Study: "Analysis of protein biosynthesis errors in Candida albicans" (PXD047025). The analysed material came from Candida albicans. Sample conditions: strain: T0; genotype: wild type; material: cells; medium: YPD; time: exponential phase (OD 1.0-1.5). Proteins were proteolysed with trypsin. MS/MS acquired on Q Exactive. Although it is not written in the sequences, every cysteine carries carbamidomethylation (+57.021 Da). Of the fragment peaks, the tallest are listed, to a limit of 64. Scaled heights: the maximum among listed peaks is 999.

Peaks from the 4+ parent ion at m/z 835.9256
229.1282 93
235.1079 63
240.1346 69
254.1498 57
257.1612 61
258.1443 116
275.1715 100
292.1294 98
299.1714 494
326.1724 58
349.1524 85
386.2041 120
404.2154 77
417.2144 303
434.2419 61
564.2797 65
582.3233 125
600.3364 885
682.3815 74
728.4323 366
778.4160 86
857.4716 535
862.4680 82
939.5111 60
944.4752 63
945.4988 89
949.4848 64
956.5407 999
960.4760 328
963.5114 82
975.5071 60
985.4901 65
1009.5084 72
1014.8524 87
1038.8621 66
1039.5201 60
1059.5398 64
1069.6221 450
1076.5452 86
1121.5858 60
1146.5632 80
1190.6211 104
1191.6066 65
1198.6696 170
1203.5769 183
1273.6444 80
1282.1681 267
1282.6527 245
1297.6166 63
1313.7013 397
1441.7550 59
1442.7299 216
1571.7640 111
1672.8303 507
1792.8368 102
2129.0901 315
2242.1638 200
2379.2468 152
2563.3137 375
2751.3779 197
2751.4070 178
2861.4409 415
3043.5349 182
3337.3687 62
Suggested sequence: INAYQSTPSHIELTLTEEDEIVEKPVEQK (99%)
Modified residues: none
Chemical formula: C146H234N36O53
Precursor mass error: +0.3 ppm
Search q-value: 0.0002
Protein match: Large ribosomal subunit protein uL22 (RPL17B, Q59TE0)
Protein's organism: Candida albicans
Precursor neutral mass: 3339.673 Da
Order not fixed by the main ion series: N2-A3, S6-T7, P8-S9, E12-L15, P25-V26, Q28-K29
Explained peaks: y2 (275.1715), y3 (404.2154), y5 (600.3364), y6 (728.4323), y7 (857.4716), y8 (956.5407), y9 (1069.6221), y10 (1198.6696), y11 (1313.7013), y12 (1442.7299), y13 (1571.7640), y14 (1672.8303), y18 (2129.0901), y19 (2242.1638), y19++ (1121.5858), y20 (2379.2468), y22 (2563.3137), y22++ (1282.1681), y24 (2751.4070), y25+++ (960.4760), y26+++ (1014.8524), y28+++ (1076.5452), b3 (299.1714), y2-H2O (257.1612), y2-NH3 (258.1443), y3-H2O (386.2041), y5-H2O (582.3233), y8-NH3 (939.5111), y22-NH3++ (1273.6444), y25-H2O (2861.4409), int(AY) (235.1079), int(YQ) (292.1294), int(PVE) (326.1724), int(NAY) (349.1524), int(PSHIE) (564.2797)